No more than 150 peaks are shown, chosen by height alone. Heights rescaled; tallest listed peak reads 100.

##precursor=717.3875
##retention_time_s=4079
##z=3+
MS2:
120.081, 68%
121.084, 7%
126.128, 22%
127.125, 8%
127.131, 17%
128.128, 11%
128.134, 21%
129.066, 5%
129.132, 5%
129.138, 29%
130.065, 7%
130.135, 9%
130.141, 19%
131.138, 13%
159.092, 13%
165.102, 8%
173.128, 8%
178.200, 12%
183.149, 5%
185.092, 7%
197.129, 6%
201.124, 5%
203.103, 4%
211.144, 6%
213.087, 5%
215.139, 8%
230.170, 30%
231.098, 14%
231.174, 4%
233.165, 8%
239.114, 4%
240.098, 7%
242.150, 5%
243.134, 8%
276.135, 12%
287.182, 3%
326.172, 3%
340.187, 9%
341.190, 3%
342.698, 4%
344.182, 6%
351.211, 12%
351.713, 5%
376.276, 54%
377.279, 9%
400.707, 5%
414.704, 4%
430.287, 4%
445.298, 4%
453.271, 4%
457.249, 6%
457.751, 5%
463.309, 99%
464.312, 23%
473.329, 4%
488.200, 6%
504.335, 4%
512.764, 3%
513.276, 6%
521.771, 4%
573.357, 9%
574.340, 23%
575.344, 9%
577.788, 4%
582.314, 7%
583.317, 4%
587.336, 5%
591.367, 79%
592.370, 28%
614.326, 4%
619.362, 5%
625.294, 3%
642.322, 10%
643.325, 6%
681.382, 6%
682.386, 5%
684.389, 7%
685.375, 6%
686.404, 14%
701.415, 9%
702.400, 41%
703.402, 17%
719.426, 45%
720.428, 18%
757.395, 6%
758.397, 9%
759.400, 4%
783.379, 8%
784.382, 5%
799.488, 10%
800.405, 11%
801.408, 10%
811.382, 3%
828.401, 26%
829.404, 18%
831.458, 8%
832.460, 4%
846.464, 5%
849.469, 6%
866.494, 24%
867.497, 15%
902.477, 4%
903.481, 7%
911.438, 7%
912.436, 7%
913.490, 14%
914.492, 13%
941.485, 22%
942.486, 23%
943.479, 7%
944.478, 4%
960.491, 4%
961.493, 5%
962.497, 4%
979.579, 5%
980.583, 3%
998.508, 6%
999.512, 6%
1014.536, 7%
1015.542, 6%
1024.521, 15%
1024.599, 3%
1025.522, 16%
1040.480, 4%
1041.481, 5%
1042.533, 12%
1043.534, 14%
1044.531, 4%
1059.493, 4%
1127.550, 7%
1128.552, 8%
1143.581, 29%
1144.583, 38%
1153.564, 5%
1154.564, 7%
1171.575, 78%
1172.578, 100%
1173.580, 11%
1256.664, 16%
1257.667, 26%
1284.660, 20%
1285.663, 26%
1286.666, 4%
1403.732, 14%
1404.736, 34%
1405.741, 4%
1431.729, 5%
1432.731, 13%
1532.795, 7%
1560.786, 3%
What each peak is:
376.276 y(1) +K(+229.16)
463.309 y(2) +S
591.367 y(3) +Q
719.426 y(4) +Q
866.494 y(5) +F
979.579 y(6) +L
242.150 b(2) +LQ
513.276 b(4) +DR
642.322 b(5) +E
828.401 b(6) +W
414.704 b(6) 2+
941.485 b(7) +L
1042.533 b(8) +T
521.771 b(8) 2+
1171.575 b(9) +E
1284.660 b(10) +L
1431.729 b(11) +F
445.298 y(2)-H2O
573.357 y(3)-H2O
574.340 y(3)-NH3
287.182 y(3)-H2O 2+
701.415 y(4)-H2O
702.400 y(4)-NH3
351.211 y(4)-H2O 2+
849.469 y(5)-NH3
625.294 b(5)-NH3
811.382 b(6)-NH3
1024.521 b(8)-H2O
512.764 b(8)-H2O 2+
1153.564 b(9)-H2O
614.326 a(5)
800.405 a(6)
913.490 a(7)
1014.536 a(8)
1143.581 a(9)
1256.664 a(10)
1403.732 a(11)
197.129 LT-H2O internal
203.103 TE-CO internal
213.087 TE-H2O internal
215.139 LT internal
231.098 TE internal
243.134 EL internal
276.135 FQ internal
326.172 LTE-H2O internal
344.182 LTE internal
120.081 immonium F
159.092 immonium W
230.170 intact tag
126.128 reporter ion
127.125 reporter ion
127.131 reporter ion
128.128 reporter ion
128.134 reporter ion
129.132 reporter ion
129.138 reporter ion
130.135 reporter ion
130.141 reporter ion
131.138 reporter ion
121.084 immonium F isotope
231.174 intact tag isotope
351.713 y(4)-H2O 2+ isotope
377.279 y(1) isotope
464.312 y(2) isotope
575.344 y(3)-NH3 isotope
592.370 y(3) isotope
643.325 b(5) isotope
703.402 y(4)-NH3 isotope
720.428 y(4) isotope
801.408 a(6) isotope
829.404 b(6) isotope
867.497 y(5) isotope
914.492 a(7) isotope
942.486 b(7) isotope
980.583 y(6) isotope
1015.542 a(8) isotope
1025.522 b(8)-H2O isotope
1043.534 b(8) isotope
1044.531 b(8) 2nd isotope
1144.583 a(9) isotope
1154.564 b(9)-H2O isotope
1172.578 b(9) isotope
1173.580 b(9) 2nd isotope
1285.663 b(10) isotope
1286.666 b(10) 2nd isotope
Call: LQDREWLTELFQQSK(+229.16) (99%)
Molecular formula: C94[13C]4H153N24[15N]O29 | Mass error: +1.7 ppm | Intensity explained: 77% | Bond coverage: 12 of 14 | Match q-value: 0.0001 | Taxon: Mus musculus | Neutral mass: 2149.141 Da

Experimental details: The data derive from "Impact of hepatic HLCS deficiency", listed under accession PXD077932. The origin of the sample is Mus musculus. Sample conditions: run type: fraction series; material: liver; genotype: Hlcs floxed; time: 24 h fasted; tmt mix: eGFP-injected control and iCre-injected Hlcs liver knockout; fraction: 5. The proteins underwent trypsin digestion. The instrument in this experiment was Orbitrap Fusion Lumos; ions were fragmented by HCD.